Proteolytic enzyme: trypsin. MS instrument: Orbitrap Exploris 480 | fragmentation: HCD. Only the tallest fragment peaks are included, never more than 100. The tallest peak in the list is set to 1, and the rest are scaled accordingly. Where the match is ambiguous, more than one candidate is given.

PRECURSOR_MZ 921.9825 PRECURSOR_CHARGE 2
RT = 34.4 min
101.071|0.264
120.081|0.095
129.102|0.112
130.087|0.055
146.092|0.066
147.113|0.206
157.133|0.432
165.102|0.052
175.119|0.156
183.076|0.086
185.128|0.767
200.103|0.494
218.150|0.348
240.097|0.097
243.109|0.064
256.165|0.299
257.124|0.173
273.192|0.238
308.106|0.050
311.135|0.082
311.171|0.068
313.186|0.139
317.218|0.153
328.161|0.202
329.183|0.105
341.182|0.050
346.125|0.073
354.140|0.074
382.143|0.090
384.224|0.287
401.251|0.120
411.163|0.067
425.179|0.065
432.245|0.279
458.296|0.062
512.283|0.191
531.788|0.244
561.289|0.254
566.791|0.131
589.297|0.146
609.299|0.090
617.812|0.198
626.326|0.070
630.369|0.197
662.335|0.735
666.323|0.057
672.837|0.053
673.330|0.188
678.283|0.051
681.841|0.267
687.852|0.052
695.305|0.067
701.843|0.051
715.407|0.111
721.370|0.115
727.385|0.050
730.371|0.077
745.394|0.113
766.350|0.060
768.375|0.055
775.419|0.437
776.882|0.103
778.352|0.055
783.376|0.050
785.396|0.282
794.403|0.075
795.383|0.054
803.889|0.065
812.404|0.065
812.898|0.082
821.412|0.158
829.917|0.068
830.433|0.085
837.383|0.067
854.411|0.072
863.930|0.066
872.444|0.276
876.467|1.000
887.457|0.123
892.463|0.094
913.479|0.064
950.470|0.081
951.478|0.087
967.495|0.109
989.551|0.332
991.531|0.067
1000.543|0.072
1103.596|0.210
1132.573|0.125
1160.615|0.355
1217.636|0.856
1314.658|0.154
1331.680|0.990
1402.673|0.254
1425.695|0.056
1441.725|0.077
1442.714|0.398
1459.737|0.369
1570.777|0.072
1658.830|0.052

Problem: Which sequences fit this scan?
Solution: ALAQQNGGNITLTEDVAK (99%)

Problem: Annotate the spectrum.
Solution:
mz,ion
101.071,immonium Q
129.102,y1-H2O
130.087,y1-NH3
147.113,y1
157.133,a2
185.128,b2
200.103,int. AQ
218.150,y2
243.109,int. QN
256.165,b3
257.124,int. QQ
311.171,int. NIT-H2O
313.186,int. LAQ
317.218,y3
328.161,int. AQQ
329.183,int. NIT
346.125,int. TED
384.224,b4
432.245,y4
512.283,b5
561.289,y5
609.299,b6-NH3
626.326,b6
662.335,y6
666.323,b7-NH3
721.370,y14-H2O^2
730.371,y14^2
775.419,y7
785.396,y15-H2O^2
794.403,y15^2
821.412,y16-NH3^2
829.917,y16^2
837.383,b9-NH3
854.411,b9
876.467,y8
950.470,b10-NH3
951.478,b10-NH3+i
967.495,b10
989.551,y9
1103.596,y10
1160.615,y11
1217.636,y12
1314.658,y13-NH3
1331.680,y13
1441.725,y14-H2O
1442.714,y14-NH3
1459.737,y14
1570.777,y15-NH3
1658.830,y16

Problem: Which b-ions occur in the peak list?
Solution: b2, b3, b4, b5, b6, b9 and b10.

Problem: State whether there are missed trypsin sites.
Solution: Missed cleavages: none.

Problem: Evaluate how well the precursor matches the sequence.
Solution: Calculated m/z 921.9814 implies an error of +1.2 ppm.

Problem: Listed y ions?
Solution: y1, y2, y3, y4, y5, y6, y7, y8, y9, y10, y11, y12, y13, y14, y15 and y16.